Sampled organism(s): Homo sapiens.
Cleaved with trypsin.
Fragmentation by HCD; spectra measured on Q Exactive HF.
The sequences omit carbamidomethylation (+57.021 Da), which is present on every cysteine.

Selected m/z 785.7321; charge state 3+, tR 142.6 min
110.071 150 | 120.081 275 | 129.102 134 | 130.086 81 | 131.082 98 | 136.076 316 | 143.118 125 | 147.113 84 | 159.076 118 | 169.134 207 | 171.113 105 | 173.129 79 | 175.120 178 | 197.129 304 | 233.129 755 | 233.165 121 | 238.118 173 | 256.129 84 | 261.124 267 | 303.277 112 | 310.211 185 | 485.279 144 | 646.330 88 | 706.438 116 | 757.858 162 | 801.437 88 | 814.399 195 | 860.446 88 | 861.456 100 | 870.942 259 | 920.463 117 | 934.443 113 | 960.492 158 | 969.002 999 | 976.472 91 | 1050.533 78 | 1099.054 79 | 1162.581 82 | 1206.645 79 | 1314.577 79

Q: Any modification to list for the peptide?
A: No, there is none to report.

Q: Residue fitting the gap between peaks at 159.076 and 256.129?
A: That is a gap of 97.053, so it matches proline (P) (residue mass 97.053).

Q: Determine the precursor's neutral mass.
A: 2354.174 Da, from (m/z − 1.00728) × 3.

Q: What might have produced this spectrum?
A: ASPYPVILSLENHCTLEQQR
Posterior probability: 0.99

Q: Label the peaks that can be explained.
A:
m/z 110.071: Imm-H
m/z 131.082: a2
m/z 136.076: Imm-Y
m/z 159.076: b2
m/z 169.134: internal PV-28
m/z 175.120: y1
m/z 197.129: internal PV
m/z 233.129: internal PY-28
m/z 238.118: b3-18
m/z 256.129: b3
m/z 261.124: internal PY
m/z 310.211: internal PVI
m/z 757.858: y12^2+
m/z 814.399: y13^2+
m/z 870.942: y14^2+
m/z 920.463: y15^2+
m/z 934.443: y7
m/z 960.492: y16-17^2+
m/z 969.002: y16^2+
m/z 1050.533: y17^2+
m/z 1099.054: y18^2+
m/z 1314.577: y10

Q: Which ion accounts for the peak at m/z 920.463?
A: The peak at m/z 920.463 is the ion y15^2+, which here means the last 15 residues (VILSLENHCTLEQQR), charge 2+.

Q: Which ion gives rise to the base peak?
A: The ion y16^2+ accounts for m/z 969.002: the last 16 residues (PVILSLENHCTLEQQR), charge 2+.

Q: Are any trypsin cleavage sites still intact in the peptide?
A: Zero missed sites.